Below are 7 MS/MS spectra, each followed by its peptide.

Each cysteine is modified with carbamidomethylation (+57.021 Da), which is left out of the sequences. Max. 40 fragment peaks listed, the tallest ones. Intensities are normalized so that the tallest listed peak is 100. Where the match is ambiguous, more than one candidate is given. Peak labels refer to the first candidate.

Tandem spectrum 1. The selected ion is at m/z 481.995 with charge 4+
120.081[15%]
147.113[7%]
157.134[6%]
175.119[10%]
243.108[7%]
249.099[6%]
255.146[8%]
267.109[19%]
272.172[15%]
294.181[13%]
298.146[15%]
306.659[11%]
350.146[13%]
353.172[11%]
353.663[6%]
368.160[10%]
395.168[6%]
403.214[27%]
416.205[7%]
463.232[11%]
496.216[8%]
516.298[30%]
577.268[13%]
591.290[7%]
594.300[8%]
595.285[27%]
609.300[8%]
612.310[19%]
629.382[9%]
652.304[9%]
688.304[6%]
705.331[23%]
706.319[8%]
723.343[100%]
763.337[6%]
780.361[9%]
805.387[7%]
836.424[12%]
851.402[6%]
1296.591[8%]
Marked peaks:
y1 +R: 175.119
y2 +P: 272.172
y3 +M: 403.214
y4 +I: 516.298
y5 +L: 629.382
b6: 805.387
b11: 1296.591
y2-NH3: 255.146
y11-H2O^2: 609.300
immonium F: 120.081
Candidate sequences:
  KRFEEDFTGGELIMPR (90%)
Share of listed intensity explained: 25% | Protein's organism: Trichoplusia ni | Precursor neutral mass: 1923.951 Da

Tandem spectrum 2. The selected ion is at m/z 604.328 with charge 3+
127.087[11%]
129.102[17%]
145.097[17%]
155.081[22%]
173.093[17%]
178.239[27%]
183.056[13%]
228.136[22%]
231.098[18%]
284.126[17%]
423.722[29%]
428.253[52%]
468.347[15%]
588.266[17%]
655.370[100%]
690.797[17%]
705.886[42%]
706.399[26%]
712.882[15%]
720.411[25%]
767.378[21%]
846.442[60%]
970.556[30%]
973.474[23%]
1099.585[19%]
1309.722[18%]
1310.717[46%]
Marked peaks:
y6: 720.411
y8 +HL: 970.556
y9 +E: 1099.585
y11 +PL: 1309.722
y11^2: 655.370
y12^2 +T: 705.886
b2 +AT: 173.093
y1-H2O: 129.102
b2-H2O: 155.081
b3-H2O: 284.126
a2: 145.097
int TE: 231.098
Candidate sequences:
  ATEVTPLEHLIFAQNK (90%)
Share of listed intensity explained: 46% | Precursor neutral mass: 1809.962 Da

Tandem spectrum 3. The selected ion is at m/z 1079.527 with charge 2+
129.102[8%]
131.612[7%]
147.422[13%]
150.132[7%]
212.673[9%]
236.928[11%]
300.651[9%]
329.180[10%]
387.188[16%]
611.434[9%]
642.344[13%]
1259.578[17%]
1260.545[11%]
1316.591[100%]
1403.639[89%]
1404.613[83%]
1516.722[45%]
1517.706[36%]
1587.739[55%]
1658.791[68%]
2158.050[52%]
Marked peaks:
y10: 1259.578
y11 +G: 1316.591
y12 +S: 1403.639
y13 +L: 1516.722
y14 +A: 1587.739
y15 +A: 1658.791
b3 +KEE: 387.188
b6 +IAA: 642.344
prec: 2158.050
int ALSG: 329.180
Candidate sequences:
  KEEIAALSGPSEFNEFYAR (90%)
Share of listed intensity explained: 70% | Precursor neutral mass: 2157.039 Da

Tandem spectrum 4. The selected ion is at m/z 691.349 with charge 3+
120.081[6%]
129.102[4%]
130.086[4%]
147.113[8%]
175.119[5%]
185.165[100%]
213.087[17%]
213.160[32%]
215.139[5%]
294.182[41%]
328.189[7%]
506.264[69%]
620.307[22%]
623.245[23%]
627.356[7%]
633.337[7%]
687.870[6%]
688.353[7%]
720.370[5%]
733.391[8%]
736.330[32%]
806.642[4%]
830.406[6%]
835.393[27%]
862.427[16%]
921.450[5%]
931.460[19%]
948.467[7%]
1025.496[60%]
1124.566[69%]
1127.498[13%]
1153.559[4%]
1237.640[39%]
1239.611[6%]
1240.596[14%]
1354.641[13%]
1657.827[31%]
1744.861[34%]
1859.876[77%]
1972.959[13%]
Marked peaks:
y1 +K: 147.113
y2 +F: 294.182
y4 +PD: 506.264
y5 +N: 620.307
y6 +L: 733.391
y7 +E: 862.427
y8 +Y: 1025.496
y9 +V: 1124.566
y10 +L: 1237.640
y11^2 +H: 687.870
y14 +PDA: 1657.827
y15 +S: 1744.861
y16 +D: 1859.876
y17 +L: 1972.959
b2 +VL: 213.160
b3 +D: 328.189
b8: 835.393
b9 +L: 948.467
y1-H2O: 129.102
y1-NH3: 130.086
y16-H2O^2: 921.450
a2: 185.165
int PD: 213.087
int PDAHLV: 633.337
immonium F: 120.081
Candidate sequences:
  VLDSPDAHLVYELNPDFK (99%)
Share of listed intensity explained: 81% | Protein's organism: Trichoplusia ni | Precursor neutral mass: 2071.025 Da

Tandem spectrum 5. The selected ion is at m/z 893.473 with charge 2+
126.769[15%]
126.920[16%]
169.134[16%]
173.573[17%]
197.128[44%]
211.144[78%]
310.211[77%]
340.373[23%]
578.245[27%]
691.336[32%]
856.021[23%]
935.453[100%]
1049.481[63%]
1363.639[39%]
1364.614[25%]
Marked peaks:
y5: 578.245
y6 +L: 691.336
y8 +PF: 935.453
y9 +N: 1049.481
y12 +NSL: 1363.639
b2 +LP: 211.144
b3 +V: 310.211
int PV-CO: 169.134
int PV: 197.128
Candidate sequences:
  LPVINSLNPFLNSDDK (90%)
Share of listed intensity explained: 80% | Protein's organism: Trichoplusia ni | Precursor neutral mass: 1784.931 Da

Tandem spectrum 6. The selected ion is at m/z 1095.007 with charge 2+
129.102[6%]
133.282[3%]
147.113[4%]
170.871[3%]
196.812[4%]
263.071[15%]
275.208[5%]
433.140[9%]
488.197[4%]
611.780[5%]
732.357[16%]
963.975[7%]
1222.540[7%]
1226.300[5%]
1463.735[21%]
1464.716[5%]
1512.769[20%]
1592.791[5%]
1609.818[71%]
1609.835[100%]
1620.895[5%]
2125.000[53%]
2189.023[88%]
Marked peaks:
y1 +K: 147.113
y2 +K: 275.208
y12: 1512.769
y13 +P: 1609.818
y16^2 +STE: 963.975
b2 +M[Oxidation]D: 263.071
y1-H2O: 129.102
y13-NH3: 1592.791
b4-H2O: 433.140
Candidate sequences:
  M[Oxidation]DSTEPPYSESRFEEIKK (90%)
Share of listed intensity explained: 30% | Precursor neutral mass: 2187.999 Da

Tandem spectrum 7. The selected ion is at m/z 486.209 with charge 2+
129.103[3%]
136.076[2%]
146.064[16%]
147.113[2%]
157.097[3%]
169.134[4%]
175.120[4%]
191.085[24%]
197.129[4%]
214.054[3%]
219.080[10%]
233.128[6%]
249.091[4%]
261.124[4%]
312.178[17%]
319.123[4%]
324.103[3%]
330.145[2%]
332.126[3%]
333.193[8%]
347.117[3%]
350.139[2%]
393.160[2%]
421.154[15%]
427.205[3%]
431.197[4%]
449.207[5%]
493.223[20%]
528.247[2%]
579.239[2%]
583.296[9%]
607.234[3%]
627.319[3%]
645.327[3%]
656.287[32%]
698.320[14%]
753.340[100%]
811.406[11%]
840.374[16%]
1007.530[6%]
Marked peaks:
y1 +K: 147.113
y2 +W: 333.193
y3 +C: 493.223
y4 +Y: 656.287
y5 +P: 753.340
y6 +S: 840.374
b2 +MS: 219.080
y1-H2O: 129.103
a2: 191.085
int PY-CO: 233.128
int PY: 261.124
int CW-CO: 319.123
int YC: 324.103
int CW: 347.117
int PYC: 421.154
int PYCW: 607.234
immonium Y: 136.076
Candidate sequences:
  MSPYCWK (99%)
Share of listed intensity explained: 67% | Protein's organism: Trichoplusia ni | Precursor neutral mass: 970.403 Da

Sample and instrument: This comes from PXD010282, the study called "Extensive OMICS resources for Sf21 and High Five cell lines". The study covers Spodoptera frugiperda and Trichoplusia ni. Protein digestion was performed with trypsin. Multiply charged fragments may be listed at their singly charged m/z, since the data were charge-deconvoluted.